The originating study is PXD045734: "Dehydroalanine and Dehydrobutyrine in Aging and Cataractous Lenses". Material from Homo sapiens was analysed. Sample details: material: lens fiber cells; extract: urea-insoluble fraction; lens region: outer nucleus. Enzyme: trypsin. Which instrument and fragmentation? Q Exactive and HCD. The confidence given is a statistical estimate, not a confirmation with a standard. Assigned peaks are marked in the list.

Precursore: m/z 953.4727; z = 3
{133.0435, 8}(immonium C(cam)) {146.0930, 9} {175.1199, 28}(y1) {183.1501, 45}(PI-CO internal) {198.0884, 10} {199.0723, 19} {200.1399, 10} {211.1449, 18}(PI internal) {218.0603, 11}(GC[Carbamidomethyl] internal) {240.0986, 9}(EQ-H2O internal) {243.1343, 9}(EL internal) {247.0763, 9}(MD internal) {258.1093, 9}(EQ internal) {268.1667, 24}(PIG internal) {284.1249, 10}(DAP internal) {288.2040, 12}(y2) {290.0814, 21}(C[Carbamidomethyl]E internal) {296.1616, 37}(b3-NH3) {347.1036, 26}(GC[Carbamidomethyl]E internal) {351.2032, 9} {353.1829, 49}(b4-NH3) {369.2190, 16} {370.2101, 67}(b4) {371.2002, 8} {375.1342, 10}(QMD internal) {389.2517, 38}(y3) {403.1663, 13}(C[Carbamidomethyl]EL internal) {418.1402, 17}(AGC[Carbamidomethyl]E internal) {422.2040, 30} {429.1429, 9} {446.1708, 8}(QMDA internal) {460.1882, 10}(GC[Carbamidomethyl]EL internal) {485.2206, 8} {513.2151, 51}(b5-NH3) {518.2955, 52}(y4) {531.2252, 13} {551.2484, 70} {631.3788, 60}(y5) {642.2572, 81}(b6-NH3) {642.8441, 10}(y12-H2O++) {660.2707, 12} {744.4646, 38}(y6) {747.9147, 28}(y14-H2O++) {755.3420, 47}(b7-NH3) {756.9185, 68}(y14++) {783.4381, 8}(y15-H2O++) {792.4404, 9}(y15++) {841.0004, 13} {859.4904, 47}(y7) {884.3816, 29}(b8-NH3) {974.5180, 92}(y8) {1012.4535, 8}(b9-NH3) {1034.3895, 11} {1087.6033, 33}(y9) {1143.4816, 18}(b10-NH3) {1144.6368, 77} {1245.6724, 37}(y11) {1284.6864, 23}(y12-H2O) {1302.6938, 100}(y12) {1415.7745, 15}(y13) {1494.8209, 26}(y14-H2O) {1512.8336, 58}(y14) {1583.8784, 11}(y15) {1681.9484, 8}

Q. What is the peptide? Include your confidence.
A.
1. QLAGC[Carbamidomethyl]ELEQMDAPIGTGLDDILETIR - 99%